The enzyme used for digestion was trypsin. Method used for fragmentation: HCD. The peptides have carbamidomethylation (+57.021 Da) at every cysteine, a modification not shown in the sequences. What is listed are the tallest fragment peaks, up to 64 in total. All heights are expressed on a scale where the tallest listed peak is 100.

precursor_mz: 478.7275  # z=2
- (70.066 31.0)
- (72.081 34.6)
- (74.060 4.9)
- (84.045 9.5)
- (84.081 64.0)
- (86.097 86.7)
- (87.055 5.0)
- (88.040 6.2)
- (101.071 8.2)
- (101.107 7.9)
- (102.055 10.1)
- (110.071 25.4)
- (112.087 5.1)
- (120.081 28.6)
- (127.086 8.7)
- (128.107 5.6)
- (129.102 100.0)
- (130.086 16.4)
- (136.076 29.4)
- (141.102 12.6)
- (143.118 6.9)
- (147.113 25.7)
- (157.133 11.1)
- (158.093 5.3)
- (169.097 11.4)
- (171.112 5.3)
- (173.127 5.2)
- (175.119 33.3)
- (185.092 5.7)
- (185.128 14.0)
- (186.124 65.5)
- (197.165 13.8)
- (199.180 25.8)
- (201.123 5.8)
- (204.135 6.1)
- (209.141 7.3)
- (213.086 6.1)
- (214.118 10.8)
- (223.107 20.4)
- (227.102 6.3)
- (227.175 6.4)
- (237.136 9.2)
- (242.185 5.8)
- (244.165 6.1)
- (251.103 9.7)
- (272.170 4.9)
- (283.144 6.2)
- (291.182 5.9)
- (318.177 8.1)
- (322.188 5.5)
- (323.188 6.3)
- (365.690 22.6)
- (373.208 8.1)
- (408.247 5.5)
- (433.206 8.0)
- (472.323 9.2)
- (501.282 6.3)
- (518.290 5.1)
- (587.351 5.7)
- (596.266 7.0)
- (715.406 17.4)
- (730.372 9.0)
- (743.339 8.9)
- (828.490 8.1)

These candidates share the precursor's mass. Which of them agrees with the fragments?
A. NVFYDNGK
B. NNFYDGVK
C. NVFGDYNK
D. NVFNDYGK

Select A (NVFYDNGK).

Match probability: 99%
Assignments: 147.11 (y1); 204.14 (y2); 318.18 (y3); 433.21 (y4); 596.27 (y5); 743.34 (y6); 214.12 (b2); 129.10 (y1-H2O); 130.09 (y1-NH3); 87.06 (a1); 186.12 (a2); 72.08 (imm V); 84.08 (imm K-NH3); 88.04 (imm D); 101.11 (imm K); 120.08 (imm F); 136.08 (imm Y)
Probably mixed in: KIQDLAIR (2+, m/z 478.80): 175.12 (y1); 242.19 (b2); 472.32 (y4); 587.35 (y5); 715.41 (y6); 828.49 (y7)